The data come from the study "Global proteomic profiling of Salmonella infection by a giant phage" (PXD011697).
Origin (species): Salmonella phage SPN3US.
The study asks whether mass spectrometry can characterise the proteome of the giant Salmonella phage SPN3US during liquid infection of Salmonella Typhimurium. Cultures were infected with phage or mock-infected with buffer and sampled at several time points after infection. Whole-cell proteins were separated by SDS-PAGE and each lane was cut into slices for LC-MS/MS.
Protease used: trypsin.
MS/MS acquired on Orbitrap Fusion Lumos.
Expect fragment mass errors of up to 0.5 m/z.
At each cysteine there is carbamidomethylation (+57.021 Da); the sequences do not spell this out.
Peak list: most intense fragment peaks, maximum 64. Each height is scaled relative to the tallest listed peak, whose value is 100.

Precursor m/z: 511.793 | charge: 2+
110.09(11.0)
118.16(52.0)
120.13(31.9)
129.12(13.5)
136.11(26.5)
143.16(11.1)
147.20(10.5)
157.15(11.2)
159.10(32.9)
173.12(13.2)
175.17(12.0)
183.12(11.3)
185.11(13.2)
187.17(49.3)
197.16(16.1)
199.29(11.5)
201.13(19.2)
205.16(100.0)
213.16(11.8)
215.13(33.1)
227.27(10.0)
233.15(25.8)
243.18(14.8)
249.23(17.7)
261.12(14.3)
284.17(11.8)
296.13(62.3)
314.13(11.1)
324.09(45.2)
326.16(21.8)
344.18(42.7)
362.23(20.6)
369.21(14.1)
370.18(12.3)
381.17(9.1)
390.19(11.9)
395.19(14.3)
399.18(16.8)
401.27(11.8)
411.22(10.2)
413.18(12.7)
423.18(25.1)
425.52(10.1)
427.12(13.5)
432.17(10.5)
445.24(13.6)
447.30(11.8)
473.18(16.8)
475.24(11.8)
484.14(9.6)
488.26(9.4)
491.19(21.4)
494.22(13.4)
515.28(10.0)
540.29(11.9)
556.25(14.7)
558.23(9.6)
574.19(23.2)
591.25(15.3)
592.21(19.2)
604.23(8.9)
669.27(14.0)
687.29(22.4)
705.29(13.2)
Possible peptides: {"ITFIETLSV": "near certain, 99%"}
Chemical formula: C48H79N9O15; Share of listed intensity explained: 31%; Bond coverage: 7 of 8; Taxon: Salmonella phage; Measured neutral mass: 1021.571 Da; Residues the ladder does not order: I1-T2
Fragment assignments: 118.16 (y1), 120.13 (imm. F), 187.17 (a2), 197.16 (b2-H2O), 205.16 (y2), 215.13 (b2), 344.18 (b3-H2O), 362.23 (b3), 475.24 (b4), 604.23 (b5), 705.29 (b6)